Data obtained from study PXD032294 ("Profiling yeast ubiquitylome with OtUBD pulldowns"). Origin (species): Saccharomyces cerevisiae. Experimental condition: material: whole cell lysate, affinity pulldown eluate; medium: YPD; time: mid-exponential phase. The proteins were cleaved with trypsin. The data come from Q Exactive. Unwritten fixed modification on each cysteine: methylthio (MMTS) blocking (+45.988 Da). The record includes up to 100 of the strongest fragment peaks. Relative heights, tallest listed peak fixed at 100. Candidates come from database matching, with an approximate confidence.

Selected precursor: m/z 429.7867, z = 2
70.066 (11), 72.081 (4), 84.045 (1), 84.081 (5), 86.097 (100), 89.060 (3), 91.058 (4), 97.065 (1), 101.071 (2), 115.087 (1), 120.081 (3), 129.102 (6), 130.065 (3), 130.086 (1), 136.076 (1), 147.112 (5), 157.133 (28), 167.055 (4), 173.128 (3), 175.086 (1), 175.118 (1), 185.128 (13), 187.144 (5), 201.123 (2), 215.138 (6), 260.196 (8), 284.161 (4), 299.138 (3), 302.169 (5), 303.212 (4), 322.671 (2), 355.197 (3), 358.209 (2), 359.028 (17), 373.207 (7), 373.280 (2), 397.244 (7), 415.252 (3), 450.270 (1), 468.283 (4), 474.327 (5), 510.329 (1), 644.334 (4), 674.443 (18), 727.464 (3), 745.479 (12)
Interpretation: LASLTILK
Confidence: 99%
Chemical formula: C40H75N9O11 | Theoretical neutral mass: 857.5586 Da | Precursor mass error: +0.3 ppm | Intensity explained: 74% | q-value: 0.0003 | Taxon: Saccharomyces cerevisiae | Order not fixed by the main ion series: S3-L4
Fragment ions:
147.112 → y1
260.196 → y2
373.280 → y3
474.327 → y4
674.443 → y6
745.479 → y7
185.128 → b2
129.102 → y1-H2O
130.086 → y1-NH3
727.464 → y7-H2O
468.283 → b5-H2O
157.133 → a2
173.128 → internal SL-CO
187.144 → internal LT-CO
201.123 → internal SL
215.138 → internal LT
284.161 → internal SLT-H2O
302.169 → internal SLT
373.207 → internal ASLT
415.252 → internal SLTI
84.081 → K-NH3 immonium
86.097 → L/I immonium